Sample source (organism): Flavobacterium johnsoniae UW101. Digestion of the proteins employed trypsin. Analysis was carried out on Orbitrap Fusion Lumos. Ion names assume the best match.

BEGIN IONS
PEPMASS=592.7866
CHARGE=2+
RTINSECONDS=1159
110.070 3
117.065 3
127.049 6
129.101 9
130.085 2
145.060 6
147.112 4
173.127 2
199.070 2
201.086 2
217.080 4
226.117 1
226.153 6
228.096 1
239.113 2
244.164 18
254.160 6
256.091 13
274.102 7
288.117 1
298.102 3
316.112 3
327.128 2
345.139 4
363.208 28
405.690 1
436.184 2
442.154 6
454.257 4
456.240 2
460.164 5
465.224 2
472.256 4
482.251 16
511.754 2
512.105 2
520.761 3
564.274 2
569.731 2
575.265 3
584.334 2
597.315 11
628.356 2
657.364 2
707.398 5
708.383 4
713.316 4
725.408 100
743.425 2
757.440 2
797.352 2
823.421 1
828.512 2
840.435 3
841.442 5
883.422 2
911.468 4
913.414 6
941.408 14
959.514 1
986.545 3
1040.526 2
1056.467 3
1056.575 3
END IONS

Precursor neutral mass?
It is 1183.559 Da, since (m/z − 1.00728) × 2 gives that value.

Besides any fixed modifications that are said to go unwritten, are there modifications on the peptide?
No, nothing to report.

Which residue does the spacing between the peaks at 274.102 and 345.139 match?
Difference 71.037, in line with alanine (A) (residue mass 71.037).

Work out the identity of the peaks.
y1	147.11
y2	244.16
y4	472.26
y5	628.36
y6	725.41
y6++	363.21
y7	840.44
y8	911.47
y8++	456.24
y9++	520.76
y10++	564.27
b2	145.06
b3	274.10
b4	345.14
b5	460.16
b7	713.32
b8++	405.69
b9	941.41
y1-H2O	129.10
y1-NH3	130.09
y2-H2O	226.15
y6-NH3	708.38
y9-H2O++	511.75
b2-H2O	127.05
b3-H2O	256.09
b4-H2O	327.13
b5-H2O	442.15
a2	117.07
a9	913.41
int SE-H2O	199.07
int EA	201.09
int SE	217.08
int PR	254.16
int SEA	288.12
int EAD-H2O	298.10
int EAD	316.11
int PRPM	482.25

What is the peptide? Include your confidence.
GSEADPRPMPK
Conf.: confident, 99%

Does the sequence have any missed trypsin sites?
No missed sites.

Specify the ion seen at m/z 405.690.
m/z 405.690 represents b8++, namely the first 8 residues (GSEADPRP), charge 2+.

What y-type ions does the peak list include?
y1, y2, y4, y5, y6, y7, y8, y9 and y10.

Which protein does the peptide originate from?
NADH dehydrogenase subunit G (nuoG, A5FKK1), residues 57 to 67.